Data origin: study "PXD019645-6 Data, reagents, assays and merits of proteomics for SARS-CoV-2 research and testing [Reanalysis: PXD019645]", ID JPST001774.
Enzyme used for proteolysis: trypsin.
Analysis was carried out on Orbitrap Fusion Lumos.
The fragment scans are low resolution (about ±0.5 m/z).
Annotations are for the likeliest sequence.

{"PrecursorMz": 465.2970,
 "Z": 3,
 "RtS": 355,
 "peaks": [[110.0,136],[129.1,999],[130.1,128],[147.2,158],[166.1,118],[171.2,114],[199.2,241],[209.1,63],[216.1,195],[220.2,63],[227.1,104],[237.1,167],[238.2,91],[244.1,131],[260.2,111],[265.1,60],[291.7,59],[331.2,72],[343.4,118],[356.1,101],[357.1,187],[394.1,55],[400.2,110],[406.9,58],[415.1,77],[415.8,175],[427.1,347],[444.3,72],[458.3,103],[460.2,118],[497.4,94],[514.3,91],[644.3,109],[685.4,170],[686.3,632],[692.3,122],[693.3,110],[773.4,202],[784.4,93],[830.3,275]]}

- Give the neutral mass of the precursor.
  1392.869 Da, i.e. (m/z − 1.00728) × 3.

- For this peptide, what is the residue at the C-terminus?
  K (lysine).

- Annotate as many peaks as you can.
  129.1: y1-H2O+; 147.2: y1+; 260.2: y2+; 343.4: y6++; 357.1: y3+; 400.2: b4+; 685.4: y6+; 784.4: y7+

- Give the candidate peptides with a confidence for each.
  ATKVPLVAEKPLK (0.99)